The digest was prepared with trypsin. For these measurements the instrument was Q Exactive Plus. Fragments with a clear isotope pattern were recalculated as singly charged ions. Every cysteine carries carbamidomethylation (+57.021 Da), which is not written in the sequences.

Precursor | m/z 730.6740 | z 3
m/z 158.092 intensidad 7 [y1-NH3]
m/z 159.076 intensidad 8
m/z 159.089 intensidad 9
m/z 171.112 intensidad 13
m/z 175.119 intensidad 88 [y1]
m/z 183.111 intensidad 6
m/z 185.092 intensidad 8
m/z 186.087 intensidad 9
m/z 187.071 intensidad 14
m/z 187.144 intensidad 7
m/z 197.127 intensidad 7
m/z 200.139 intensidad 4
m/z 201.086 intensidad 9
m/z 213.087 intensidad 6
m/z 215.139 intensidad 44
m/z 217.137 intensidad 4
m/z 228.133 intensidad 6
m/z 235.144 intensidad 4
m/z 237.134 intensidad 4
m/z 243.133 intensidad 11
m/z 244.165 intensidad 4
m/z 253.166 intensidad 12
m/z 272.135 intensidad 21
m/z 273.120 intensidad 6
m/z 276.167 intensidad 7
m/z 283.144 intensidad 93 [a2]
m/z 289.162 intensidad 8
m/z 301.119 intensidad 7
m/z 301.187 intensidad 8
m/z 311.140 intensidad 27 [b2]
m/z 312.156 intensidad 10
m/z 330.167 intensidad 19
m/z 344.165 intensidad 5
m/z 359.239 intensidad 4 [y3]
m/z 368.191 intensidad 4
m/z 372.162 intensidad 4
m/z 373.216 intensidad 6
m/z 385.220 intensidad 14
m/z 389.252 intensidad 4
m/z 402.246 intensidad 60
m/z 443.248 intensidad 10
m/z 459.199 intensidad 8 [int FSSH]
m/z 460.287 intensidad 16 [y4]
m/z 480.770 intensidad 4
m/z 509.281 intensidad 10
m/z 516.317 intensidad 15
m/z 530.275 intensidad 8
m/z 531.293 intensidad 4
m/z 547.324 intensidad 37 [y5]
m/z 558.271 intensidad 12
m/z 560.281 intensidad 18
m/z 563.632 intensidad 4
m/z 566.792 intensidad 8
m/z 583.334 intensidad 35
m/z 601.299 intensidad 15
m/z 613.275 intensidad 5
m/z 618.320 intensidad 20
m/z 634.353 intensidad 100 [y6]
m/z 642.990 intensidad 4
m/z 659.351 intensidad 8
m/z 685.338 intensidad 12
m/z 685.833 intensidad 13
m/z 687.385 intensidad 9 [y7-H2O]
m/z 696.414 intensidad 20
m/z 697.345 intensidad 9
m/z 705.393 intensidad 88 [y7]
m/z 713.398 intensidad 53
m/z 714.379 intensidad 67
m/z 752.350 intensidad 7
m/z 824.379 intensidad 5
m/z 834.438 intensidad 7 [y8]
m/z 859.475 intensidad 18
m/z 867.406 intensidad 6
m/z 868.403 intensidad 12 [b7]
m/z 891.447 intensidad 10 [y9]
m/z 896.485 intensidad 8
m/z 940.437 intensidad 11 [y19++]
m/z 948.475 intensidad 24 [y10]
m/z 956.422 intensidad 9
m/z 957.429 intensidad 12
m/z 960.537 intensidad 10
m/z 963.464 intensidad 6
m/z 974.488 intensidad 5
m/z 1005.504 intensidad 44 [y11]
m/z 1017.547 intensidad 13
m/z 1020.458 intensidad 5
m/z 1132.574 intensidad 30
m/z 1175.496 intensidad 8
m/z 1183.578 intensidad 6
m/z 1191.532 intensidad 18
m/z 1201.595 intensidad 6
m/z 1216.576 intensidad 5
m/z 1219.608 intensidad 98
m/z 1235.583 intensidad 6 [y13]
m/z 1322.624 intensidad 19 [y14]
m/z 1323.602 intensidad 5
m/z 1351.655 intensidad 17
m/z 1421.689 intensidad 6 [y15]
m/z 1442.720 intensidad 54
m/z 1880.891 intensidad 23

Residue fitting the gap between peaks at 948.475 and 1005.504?
Gap 57.029: glycine (G), residue mass 57.021.

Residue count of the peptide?
It contains 21 residues.

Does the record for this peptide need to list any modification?
Negative.

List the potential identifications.
YFFSSHVSTEGGGEASSTAIR
P(correct): 0.99
Not ruled out: none in contention

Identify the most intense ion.
For m/z 634.353, the assignment is y6: the last 6 residues (SSTAIR), charge 1+.